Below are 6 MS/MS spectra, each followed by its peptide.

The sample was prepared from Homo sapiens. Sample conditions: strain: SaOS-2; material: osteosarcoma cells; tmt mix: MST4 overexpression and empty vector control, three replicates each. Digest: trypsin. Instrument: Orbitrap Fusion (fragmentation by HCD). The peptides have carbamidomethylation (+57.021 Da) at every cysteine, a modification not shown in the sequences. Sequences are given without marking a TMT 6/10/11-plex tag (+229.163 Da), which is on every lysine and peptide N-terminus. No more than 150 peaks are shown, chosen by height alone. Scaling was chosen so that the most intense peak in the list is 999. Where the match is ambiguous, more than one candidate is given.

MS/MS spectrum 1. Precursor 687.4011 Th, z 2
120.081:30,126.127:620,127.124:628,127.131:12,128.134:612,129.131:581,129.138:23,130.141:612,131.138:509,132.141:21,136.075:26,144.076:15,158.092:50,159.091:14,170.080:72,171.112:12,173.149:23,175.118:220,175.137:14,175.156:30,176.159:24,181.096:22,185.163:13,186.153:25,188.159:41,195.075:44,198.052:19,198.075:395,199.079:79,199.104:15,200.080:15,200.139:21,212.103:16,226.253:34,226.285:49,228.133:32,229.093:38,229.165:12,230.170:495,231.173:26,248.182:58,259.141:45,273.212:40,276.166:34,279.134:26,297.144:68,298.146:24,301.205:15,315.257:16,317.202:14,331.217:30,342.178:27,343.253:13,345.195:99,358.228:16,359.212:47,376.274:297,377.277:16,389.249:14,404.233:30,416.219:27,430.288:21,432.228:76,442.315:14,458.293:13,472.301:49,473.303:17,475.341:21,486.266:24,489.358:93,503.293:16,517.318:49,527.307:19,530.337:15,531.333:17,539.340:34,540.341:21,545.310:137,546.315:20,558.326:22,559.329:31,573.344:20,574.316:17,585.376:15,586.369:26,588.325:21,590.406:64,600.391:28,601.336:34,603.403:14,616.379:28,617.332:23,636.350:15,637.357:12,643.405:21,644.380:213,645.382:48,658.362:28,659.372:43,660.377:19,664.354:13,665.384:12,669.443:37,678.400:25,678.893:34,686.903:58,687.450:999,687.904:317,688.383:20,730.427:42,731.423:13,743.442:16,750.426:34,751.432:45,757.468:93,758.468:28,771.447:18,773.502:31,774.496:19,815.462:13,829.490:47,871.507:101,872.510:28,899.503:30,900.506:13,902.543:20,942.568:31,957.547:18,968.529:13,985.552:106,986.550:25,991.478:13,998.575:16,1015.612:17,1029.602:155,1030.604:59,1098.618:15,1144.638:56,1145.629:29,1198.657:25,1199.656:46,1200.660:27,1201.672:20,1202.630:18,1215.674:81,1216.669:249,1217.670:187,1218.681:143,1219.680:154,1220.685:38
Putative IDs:
* DSLVLNNITR	0.99
Modifications: only the fixed ones; Order not shown by the fragments: none
Peak annotations: 175.118 (y1+ +R), 276.166 (y2+ +T), 389.249 (y3+ +I), 503.293 (y4+ +N), 617.332 (y5+ +N), 730.427 (y6+ +L), 829.490 (y7+ +V), 942.568 (y8+ +L), 1029.602 (y9+ +S), 345.195 (b1+ +D), 432.228 (b2+ +S), 545.310 (b3+ +L), 644.380 (b4+ +V), 757.468 (b5+ +L), 871.507 (b6+ +N), 985.552 (b7+ +N), 1098.618 (b8+ +I), 158.092 (y1-NH3+), 259.141 (y2-NH3+), 486.266 (y4-NH3+), 527.307 (b3-H2O+), 968.529 (b7-NH3+), 317.202 (a1+), 404.233 (a2+), 517.318 (a3+), 957.547 (a7+), 678.400 (p-H2O++), 678.893 (p-NH3++), 342.178 (LNN internal), 230.170 (tag ion), 126.127 (tag reporter), 127.124 (tag reporter), 127.131 (tag reporter), 128.134 (tag reporter), 129.131 (tag reporter), 129.138 (tag reporter), 130.141 (tag reporter), 131.138 (tag reporter), 132.141 (tag reporter iso1), 231.173 (tag ion iso1), 546.315 (b3+ iso1), 645.382 (b4+ iso1), 758.468 (b5+ iso1), 872.510 (b6+ iso1), 986.550 (b7+ iso1), 1030.604 (y9+ iso1)

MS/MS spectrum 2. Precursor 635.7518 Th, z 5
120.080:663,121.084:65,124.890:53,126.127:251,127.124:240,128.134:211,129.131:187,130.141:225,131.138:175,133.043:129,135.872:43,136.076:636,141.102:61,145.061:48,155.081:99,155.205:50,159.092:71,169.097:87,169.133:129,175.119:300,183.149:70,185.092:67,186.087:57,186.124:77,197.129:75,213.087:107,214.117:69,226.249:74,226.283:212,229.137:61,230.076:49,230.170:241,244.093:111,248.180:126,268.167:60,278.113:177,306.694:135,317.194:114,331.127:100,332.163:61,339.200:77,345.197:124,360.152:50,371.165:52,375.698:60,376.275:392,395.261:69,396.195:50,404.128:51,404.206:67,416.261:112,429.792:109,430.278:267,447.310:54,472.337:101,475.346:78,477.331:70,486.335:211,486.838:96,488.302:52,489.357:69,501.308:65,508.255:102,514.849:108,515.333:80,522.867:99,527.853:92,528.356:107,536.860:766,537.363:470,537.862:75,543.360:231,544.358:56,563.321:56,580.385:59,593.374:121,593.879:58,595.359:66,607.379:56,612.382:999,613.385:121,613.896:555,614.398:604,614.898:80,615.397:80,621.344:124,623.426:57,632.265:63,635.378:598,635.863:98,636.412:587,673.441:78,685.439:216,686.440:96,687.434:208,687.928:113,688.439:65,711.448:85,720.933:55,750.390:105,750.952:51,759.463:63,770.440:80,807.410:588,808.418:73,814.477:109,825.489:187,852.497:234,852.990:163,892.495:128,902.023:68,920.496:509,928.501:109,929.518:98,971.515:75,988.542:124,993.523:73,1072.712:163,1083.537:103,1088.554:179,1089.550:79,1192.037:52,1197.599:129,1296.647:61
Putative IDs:
* KLASLTPGFSGADVANVCNEAALIAAR	0.99
Modifications: only the fixed ones; Order not shown by the fragments: K1-S4, P7-G8, S10-G11, A12-D13, A15-V17, C18-N19
Peak annotations: 175.119 (y1+ +R), 317.194 (y3+ +AA), 430.278 (y4+ +I), 543.360 (y5+ +L), 614.398 (y6+ +A), 685.439 (y7+ +A), 814.477 (y8+ +E), 1088.554 (y10+ +CN), 429.792 (b4++), 486.335 (b5++ +L), 1072.712 (b6+ +T), 536.860 (b6++), 613.896 (b8++ +PG), 687.434 (b9++ +F), 759.463 (b11++ +SG), 852.497 (b13++ +AD), 902.023 (b14++ +V), 477.331 (b5-H2O++), 527.853 (b6-H2O++), 750.952 (b11-NH3++), 244.093 (GAD internal), 331.127 (SGAD internal), 120.080 (imm(F)), 133.043 (imm(C(cam))), 230.170 (tag ion), 126.127 (tag reporter), 127.124 (tag reporter), 128.134 (tag reporter), 129.131 (tag reporter), 130.141 (tag reporter), 131.138 (tag reporter), 121.084 (imm(F) iso1), 486.838 (b5++ iso1), 528.356 (b6-H2O++ iso1), 537.363 (b6++ iso1), 537.862 (b6++ iso2), 544.358 (y5+ iso1), 615.397 (y6+ iso1), 686.440 (y7+ iso1), 1089.550 (y10+ iso1)

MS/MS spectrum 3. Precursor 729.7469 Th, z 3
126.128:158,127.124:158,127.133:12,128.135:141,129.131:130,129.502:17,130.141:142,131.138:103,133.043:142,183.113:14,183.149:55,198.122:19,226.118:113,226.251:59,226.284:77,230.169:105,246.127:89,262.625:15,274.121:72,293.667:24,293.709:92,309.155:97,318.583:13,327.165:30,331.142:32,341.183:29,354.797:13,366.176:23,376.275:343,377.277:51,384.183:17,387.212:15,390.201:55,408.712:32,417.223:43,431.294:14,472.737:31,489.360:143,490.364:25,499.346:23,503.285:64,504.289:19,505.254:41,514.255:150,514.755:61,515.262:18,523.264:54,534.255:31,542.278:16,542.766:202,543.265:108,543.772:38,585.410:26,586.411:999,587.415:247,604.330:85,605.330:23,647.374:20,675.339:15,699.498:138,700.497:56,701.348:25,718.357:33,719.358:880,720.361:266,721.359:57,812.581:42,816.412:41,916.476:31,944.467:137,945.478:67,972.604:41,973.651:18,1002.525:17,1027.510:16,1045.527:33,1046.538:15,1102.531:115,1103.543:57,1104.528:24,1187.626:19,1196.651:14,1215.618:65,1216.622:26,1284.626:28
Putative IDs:
* CITDPQTGLCLLPLK	0.99
Modifications: only the fixed ones; Order not shown by the fragments: none
Peak annotations: 376.275 (y1+ +K), 489.360 (y2+ +L), 586.411 (y3+ +P), 293.709 (y3++), 699.498 (y4+ +L), 812.581 (y5+ +L), 972.604 (y6+ +C), 390.201 (b1+ +C), 503.285 (b2+ +I), 604.330 (b3+ +T), 719.358 (b4+ +D), 816.412 (b5+ +P), 944.467 (b6+ +Q), 1045.527 (b7+ +T), 1102.531 (b8+ +G), 1215.618 (b9+ +L), 701.348 (b4-H2O+), 1027.510 (b7-H2O+), 916.476 (a6+), 1187.626 (a9+), 198.122 (PQ-CO internal), 226.118 (PQ internal), 246.127 (LC-CO internal), 274.121 (LC internal), 309.155 (PQT-H2O internal), 327.165 (PQT internal), 331.142 (GLC internal), 133.043 (imm(C(cam))), 230.169 (tag ion), 126.128 (tag reporter), 127.124 (tag reporter), 127.133 (tag reporter), 128.135 (tag reporter), 129.131 (tag reporter), 130.141 (tag reporter), 131.138 (tag reporter), 377.277 (y1+ iso1), 490.364 (y2+ iso1), 504.289 (b2+ iso1), 587.415 (y3+ iso1), 605.330 (b3+ iso1), 700.497 (y4+ iso1), 720.361 (b4+ iso1), 721.359 (b4+ iso2), 945.478 (b6+ iso1), 1046.538 (b7+ iso1), 1103.543 (b8+ iso1), 1216.622 (b9+ iso1)

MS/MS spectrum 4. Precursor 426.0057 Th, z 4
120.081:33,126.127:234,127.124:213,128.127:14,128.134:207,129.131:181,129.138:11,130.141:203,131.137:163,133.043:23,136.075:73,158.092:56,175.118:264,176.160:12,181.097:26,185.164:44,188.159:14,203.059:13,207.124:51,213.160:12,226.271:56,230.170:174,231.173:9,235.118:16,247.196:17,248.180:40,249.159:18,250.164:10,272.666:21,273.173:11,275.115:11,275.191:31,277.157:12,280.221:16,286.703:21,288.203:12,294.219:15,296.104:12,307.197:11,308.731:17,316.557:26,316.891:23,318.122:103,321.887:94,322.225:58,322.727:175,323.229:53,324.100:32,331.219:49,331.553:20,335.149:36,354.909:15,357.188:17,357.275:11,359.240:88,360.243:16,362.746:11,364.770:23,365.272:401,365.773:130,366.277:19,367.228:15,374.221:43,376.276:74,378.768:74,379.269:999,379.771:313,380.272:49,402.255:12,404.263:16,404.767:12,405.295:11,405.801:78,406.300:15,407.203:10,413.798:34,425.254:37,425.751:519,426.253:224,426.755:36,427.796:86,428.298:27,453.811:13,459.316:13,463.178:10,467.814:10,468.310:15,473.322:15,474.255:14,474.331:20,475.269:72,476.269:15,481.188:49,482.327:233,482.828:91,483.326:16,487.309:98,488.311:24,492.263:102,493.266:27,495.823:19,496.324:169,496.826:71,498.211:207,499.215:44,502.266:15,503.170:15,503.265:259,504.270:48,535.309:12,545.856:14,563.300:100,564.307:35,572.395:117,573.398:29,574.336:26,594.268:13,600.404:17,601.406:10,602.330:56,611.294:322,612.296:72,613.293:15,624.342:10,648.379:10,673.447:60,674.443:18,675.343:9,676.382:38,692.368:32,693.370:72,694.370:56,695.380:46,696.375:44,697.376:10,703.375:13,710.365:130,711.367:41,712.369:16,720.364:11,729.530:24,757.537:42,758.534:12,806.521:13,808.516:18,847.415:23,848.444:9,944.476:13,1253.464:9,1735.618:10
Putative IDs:
* KGLPHVIYCR	0.99
Modifications: only the fixed ones; Order not shown by the fragments: none
Peak annotations: 175.118 (y1+ +R), 335.149 (y2+ +C), 498.211 (y3+ +Y), 611.294 (y4+ +I), 710.365 (y5+ +V), 847.415 (y6+ +H), 944.476 (y7+ +P), 294.219 (b1++ +K), 322.727 (b2++ +G), 757.537 (b3+ +L), 379.269 (b3++), 427.796 (b4++ +P), 496.324 (b5++ +H), 331.219 (b5+++), 545.856 (b6++ +V), 158.092 (y1-NH3+), 318.122 (y2-NH3+), 481.188 (y3-NH3+), 594.268 (y4-NH3+), 729.530 (a3+), 185.164 (VI-CO internal), 207.124 (PH-CO internal), 213.160 (VI internal), 235.118 (PH internal), 296.104 (YC-CO internal), 324.100 (YC internal), 133.043 (imm(C(cam))), 136.075 (imm(Y)), 230.170 (tag ion), 126.127 (tag reporter), 127.124 (tag reporter), 128.127 (tag reporter), 128.134 (tag reporter), 129.131 (tag reporter), 129.138 (tag reporter), 130.141 (tag reporter), 131.137 (tag reporter), 231.173 (tag ion iso1), 323.229 (b2++ iso1), 331.553 (b5+++ iso1), 379.771 (b3++ iso1), 380.272 (b3++ iso2), 428.298 (b4++ iso1), 496.826 (b5++ iso1), 499.215 (y3+ iso1), 612.296 (y4+ iso1), 711.367 (y5+ iso1), 712.369 (y5+ iso2), 758.534 (b3+ iso1)

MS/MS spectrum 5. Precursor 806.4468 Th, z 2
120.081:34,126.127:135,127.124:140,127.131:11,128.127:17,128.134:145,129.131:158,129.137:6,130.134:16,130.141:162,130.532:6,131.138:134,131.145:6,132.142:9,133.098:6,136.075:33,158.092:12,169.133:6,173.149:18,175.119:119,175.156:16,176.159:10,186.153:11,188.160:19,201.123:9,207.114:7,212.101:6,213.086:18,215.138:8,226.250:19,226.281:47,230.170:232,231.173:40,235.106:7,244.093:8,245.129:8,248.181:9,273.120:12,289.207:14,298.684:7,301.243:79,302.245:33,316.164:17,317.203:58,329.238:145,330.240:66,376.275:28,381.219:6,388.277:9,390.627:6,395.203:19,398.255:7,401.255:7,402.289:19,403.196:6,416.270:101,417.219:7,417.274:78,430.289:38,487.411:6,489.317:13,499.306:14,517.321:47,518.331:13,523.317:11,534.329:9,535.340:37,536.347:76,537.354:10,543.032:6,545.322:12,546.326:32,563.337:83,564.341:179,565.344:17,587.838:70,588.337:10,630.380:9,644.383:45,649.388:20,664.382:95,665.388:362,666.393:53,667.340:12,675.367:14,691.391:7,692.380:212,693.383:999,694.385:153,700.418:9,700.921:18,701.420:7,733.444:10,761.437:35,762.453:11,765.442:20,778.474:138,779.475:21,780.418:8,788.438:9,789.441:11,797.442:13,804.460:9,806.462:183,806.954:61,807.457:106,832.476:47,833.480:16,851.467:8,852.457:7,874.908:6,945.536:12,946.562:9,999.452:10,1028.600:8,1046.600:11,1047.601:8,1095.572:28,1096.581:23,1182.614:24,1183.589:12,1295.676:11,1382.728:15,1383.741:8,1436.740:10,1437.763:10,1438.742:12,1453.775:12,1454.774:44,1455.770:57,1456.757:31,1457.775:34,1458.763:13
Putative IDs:
* SLSPFAITYLDR	0.90
Modifications: only the fixed ones; Order not shown by the fragments: P4-F5, Y9-D11
Peak annotations: 175.119 (y1+ +R), 667.340 (y5+), 780.418 (y6+ +I), 851.467 (y7+ +A), 1095.572 (y9+ +PF), 1182.614 (y10+ +S), 1295.676 (y11+ +L), 317.203 (b1+ +S), 430.289 (b2+ +L), 517.321 (b3+ +S), 761.437 (b5+ +PF), 832.476 (b6+ +A), 1046.600 (b8+ +IT), 1437.763 (b11+ +YLD), 158.092 (y1-NH3+), 273.120 (y2-NH3+), 499.306 (b3-H2O+), 1028.600 (b8-H2O+), 289.207 (a1+), 402.289 (a2+), 489.317 (a3+), 733.444 (a5+), 797.442 (p-H2O++), 120.081 (imm(F)), 136.075 (imm(Y)), 230.170 (tag ion), 126.127 (tag reporter), 127.124 (tag reporter), 127.131 (tag reporter), 128.127 (tag reporter), 128.134 (tag reporter), 129.131 (tag reporter), 129.137 (tag reporter), 130.134 (tag reporter), 130.141 (tag reporter), 131.138 (tag reporter), 131.145 (tag reporter), 132.142 (tag reporter iso1), 231.173 (tag ion iso1), 833.480 (b6+ iso1), 1047.601 (b8+ iso1), 1096.581 (y9+ iso1)

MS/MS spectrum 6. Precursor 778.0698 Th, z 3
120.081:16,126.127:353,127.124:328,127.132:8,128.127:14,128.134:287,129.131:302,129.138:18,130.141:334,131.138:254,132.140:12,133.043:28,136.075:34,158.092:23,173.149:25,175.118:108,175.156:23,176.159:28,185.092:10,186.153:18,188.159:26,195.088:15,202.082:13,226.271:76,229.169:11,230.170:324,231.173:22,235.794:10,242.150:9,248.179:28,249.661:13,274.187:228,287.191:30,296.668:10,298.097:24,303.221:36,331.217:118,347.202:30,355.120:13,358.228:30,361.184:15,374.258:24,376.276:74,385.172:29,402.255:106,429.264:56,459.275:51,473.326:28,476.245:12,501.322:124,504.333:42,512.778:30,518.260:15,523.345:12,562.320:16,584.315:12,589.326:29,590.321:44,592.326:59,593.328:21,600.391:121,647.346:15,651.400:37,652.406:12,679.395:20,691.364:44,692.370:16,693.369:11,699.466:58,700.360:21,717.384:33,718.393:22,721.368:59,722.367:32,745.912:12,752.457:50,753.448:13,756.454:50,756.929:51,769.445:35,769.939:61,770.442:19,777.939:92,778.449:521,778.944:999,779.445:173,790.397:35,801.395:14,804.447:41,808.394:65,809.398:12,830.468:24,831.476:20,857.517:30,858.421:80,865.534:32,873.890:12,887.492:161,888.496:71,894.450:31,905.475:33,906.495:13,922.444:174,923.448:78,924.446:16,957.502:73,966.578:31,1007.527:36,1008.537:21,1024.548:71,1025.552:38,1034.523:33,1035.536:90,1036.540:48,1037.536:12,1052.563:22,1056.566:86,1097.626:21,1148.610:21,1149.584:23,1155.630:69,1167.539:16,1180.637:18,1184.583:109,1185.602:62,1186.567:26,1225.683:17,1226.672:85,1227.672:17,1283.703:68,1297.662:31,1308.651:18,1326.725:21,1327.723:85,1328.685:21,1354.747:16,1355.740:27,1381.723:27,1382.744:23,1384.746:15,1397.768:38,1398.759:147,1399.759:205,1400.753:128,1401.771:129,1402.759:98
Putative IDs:
* QAYESNLICHGLQLEATR	0.99
Modifications: only the fixed ones; Order not shown by the fragments: A16-T17
Peak annotations: 175.118 (y1+ +R), 347.202 (y3+ +AT), 476.245 (y4+ +E), 589.326 (y5+ +L), 717.384 (y6+ +Q), 830.468 (y7+ +L), 887.492 (y8+ +G), 1024.548 (y9+ +H), 512.778 (y9++), 1184.583 (y10+ +C), 1297.662 (y11+ +I), 358.228 (b1+ +Q), 429.264 (b2+ +A), 592.326 (b3+ +Y), 721.368 (b4+ +E), 808.394 (b5+ +S), 922.444 (b6+ +N), 1148.610 (b8+ +LI), 1308.651 (b9+ +C), 158.092 (y1-NH3+), 700.360 (y6-NH3+), 1007.527 (y9-NH3+), 790.397 (b5-H2O+), 693.369 (a4+), 894.450 (a6+), 133.043 (imm(C(cam))), 136.075 (imm(Y)), 230.170 (tag ion), 126.127 (tag reporter), 127.124 (tag reporter), 127.132 (tag reporter), 128.127 (tag reporter), 128.134 (tag reporter), 129.131 (tag reporter), 129.138 (tag reporter), 130.141 (tag reporter), 131.138 (tag reporter), 132.140 (tag reporter iso1), 231.173 (tag ion iso1), 593.328 (b3+ iso1), 718.393 (y6+ iso1), 722.367 (b4+ iso1), 809.398 (b5+ iso1), 831.476 (y7+ iso1), 888.496 (y8+ iso1), 923.448 (b6+ iso1), 924.446 (b6+ iso2), 1008.537 (y9-NH3+ iso1), 1025.552 (y9+ iso1)